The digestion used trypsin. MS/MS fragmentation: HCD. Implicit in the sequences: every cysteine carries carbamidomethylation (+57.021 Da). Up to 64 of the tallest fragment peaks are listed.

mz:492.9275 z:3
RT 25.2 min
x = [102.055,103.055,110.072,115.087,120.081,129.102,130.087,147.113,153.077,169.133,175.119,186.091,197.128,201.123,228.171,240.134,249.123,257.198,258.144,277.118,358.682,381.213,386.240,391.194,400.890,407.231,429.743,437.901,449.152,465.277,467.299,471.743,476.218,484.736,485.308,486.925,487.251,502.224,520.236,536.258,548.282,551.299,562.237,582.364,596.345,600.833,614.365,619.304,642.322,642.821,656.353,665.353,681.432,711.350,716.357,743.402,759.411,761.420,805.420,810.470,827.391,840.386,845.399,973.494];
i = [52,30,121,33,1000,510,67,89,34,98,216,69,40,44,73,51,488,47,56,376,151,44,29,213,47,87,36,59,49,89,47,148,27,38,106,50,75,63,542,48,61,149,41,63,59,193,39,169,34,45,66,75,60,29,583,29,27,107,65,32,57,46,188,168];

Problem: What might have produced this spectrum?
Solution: FEVKKEPVETDR (99%)

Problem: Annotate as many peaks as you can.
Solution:
102.06	imm. E
120.08	imm. F
169.13	internal PV-CO
175.12	y1
197.13	internal PV
228.17	internal VK
240.13	internal KE-H2O
249.12	a2
257.20	internal KK
258.14	internal KE
277.12	b2
358.68	y6²⁺
381.21	b6²⁺
386.24	internal KKE
391.19	y3
400.89	y10³⁺
429.74	b7²⁺
485.31	internal EVKK
486.93	prec-H2O³⁺
487.25	y8²⁺
502.22	y4-H2O
520.24	y4
551.30	y9²⁺
600.83	y10²⁺
614.37	b5-H2O
619.30	y5
642.82	b11-H2O²⁺
656.35	y11-H2O²⁺
665.35	y11²⁺
716.36	y6
743.40	b6-H2O
761.42	b6
827.39	y7-H2O
845.40	y7
973.49	y8